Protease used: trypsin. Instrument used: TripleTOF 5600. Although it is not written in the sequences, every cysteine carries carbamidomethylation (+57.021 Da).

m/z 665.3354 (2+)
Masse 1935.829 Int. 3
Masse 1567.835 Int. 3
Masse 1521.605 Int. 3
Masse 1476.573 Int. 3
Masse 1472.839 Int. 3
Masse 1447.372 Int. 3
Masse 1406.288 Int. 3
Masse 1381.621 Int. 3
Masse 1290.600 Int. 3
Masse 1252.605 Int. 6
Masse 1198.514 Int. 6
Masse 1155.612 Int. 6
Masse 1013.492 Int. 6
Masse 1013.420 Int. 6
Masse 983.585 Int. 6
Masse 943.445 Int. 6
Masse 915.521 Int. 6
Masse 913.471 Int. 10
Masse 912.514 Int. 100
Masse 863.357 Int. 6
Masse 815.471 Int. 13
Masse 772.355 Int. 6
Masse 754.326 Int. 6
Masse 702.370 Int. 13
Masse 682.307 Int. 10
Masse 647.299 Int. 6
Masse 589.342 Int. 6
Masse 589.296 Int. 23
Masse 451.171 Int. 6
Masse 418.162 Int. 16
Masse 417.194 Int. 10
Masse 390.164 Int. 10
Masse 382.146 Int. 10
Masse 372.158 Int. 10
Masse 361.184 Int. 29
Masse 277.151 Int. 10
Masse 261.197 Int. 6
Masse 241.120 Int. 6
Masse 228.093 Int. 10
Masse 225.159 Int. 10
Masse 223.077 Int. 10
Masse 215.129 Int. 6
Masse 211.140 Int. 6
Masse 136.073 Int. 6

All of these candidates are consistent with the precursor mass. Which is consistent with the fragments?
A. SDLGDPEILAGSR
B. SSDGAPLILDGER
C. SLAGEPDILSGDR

Pick B, SSDGAPLILDGER.

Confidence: very high
Matched peaks: y8 (912.514) | y3 (361.184) | y5 (589.296) | b5 (418.162) | y6 (702.370) | y7 (815.471) | a5 (390.164) | y11 (1155.612)